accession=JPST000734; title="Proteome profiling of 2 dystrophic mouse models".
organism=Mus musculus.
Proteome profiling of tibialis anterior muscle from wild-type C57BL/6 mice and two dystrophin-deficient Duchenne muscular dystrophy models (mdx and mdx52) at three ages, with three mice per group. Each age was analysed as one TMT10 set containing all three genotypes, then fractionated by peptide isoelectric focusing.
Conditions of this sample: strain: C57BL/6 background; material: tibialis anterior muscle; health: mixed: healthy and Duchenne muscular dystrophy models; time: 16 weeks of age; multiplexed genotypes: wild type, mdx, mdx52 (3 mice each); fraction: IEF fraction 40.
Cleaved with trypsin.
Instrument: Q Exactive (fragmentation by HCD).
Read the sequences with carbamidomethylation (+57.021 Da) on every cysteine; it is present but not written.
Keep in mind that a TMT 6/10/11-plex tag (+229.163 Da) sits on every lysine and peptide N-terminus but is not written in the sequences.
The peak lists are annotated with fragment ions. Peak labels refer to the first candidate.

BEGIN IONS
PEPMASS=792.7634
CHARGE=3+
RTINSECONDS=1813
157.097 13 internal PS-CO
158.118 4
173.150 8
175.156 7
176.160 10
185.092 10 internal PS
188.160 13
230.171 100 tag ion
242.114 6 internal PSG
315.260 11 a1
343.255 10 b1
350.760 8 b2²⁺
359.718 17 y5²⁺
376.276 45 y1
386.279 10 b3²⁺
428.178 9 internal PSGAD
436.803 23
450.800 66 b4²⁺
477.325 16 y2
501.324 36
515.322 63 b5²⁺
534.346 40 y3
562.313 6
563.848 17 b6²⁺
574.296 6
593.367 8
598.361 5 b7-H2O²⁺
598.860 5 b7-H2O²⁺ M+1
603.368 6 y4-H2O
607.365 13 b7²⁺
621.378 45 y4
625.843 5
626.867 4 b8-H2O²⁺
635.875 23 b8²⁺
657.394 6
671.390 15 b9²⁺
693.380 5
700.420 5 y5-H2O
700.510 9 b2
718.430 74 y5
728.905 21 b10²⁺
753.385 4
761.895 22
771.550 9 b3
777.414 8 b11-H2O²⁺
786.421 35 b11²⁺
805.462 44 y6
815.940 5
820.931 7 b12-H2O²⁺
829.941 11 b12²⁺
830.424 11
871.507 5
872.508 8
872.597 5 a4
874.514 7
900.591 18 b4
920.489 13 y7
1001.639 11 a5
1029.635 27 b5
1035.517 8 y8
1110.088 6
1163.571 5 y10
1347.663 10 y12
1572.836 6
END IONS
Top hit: LKAEEPSGADDSPSGTK
ID confidence: fairly high
Lower-ranked matches: none
PTMs: only the fixed ones
Chemical formula: C93[13C]12H173N22[15N]3O36
Calculated monoisotopic mass: 2375.2789 Da
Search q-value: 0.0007
Source protein: Zinc finger CCCH domain-containing protein 11A (Zc3h11a, Q6NZF1)
Protein's organism: Mus musculus
Residues whose order the peaks leave open: none